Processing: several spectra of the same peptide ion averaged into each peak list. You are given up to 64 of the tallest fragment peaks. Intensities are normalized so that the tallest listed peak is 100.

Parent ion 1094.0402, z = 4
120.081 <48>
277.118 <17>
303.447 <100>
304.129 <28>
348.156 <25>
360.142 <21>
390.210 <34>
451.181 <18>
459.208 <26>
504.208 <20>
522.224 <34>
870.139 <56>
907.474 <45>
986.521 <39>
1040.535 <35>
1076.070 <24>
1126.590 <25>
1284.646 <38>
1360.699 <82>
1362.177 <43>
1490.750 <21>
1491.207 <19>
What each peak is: 390.21 y4, 986.52 y10, 1040.54 y20^2, 1076.07 y21^2, 1126.59 y22^2, 1360.70 y26^2, 907.47 y26^3, 1284.65 y37^3, 451.18 b4, 522.22 b5, 304.13 b3-18, 504.21 b5-18, 277.12 int FE, 348.16 int FEA, 360.14 int PMM, 459.21 int PMMV, 120.08 imm(F)
Putative peptide: SSFEAPMMVSVIDTSAPENQTATSATDLLRHVPGITLDGTGR [60%]

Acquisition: In terms of species, the sample is from Escherichia coli. Peptide fragmentation: HCD.